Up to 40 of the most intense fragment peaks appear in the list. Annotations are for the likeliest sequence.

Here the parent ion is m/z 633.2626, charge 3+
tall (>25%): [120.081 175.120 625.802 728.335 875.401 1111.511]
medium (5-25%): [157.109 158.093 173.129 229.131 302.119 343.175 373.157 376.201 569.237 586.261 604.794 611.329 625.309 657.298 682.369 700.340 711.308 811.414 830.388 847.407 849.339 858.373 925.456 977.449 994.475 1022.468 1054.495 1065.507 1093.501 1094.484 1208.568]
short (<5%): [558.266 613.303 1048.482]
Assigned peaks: 849.339 (y16²⁺); 1093.501 (y11-NH3); 173.129 (a2)
Likeliest peptide: SLDECCHSESSTACLNAK 60%
Measured neutral mass: 1896.766 Da

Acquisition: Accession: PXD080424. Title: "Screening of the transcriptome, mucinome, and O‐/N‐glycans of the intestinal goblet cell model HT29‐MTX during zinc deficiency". The sample was obtained from Homo sapiens. The digestion used trypsin. Acquisition: HCD on Orbitrap Eclipse.